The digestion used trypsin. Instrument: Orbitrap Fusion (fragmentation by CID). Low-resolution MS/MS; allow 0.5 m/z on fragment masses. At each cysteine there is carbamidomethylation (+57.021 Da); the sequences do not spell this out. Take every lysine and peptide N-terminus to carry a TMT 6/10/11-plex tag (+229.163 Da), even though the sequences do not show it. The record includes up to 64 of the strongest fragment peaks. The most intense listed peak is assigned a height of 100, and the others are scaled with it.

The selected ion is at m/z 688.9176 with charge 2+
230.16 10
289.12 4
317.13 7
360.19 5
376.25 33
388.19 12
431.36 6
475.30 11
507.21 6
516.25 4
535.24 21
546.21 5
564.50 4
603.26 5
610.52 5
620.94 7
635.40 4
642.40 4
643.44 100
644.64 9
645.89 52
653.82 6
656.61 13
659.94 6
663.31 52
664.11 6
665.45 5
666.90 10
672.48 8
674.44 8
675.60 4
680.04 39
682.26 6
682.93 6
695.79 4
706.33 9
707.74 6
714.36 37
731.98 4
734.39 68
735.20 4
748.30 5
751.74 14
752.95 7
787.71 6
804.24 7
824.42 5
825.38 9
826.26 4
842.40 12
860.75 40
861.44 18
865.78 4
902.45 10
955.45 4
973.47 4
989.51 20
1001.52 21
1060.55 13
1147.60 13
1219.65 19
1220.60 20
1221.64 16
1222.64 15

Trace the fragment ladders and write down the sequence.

The uncharged mass of the precursor at m/z 688.9176 (2+) is 1375.821 Da.

y series, C-terminal end first, starting from the mass of water plus a proton (19.018):
y1 376.25: +357.23 = K(+229.16)
y2 475.30: +99.05 = V
y3 546.21: +70.91 = A
y4 643.44: +97.23 = P
y5 714.36: +70.92 = A
y6 842.40: +128.04 = Q
y7 989.51: +147.11 = F
y8 1060.55: +71.04 = A
End of the y ladder to MH+: 316.28 = S with the terminal +229.16

b series (read from the N-terminus; start 1.007, a proton):
b1 317.13: +316.12 = S with the terminal +229.16
b2 388.19: +71.06 = A
b3 535.24: +147.05 = F
b4 663.31: +128.07 = Q
b5 734.39: +71.08 = A
b7 902.45: +168.06 = a gap, perhaps A + P
b8 1001.52: +99.07 = V
Delta mass, final b ion to full peptide (MH+ minus water): 357.30 = K(+229.16)

Peptide matched to the spectrum: SAFQAPAVK, computed mass 1375.823 Da.

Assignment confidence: very high, 99%
Fragment annotation:
289.12 → a1
317.13 → b1
360.19 → a2
376.25 → y1
388.19 → b2
475.30 → y2
507.21 → a3
535.24 → b3
546.21 → y3
635.40 → a4
643.44 → y4
663.31 → b4
664.11 → b4 M+1
680.04 → parent-H2O^2
706.33 → a5
714.36 → y5
734.39 → b5
735.20 → b5 M+1
825.38 → y6-NH3
826.26 → y6-NH3 M+1
842.40 → y6
902.45 → b7
989.51 → y7
1001.52 → b8
1060.55 → y8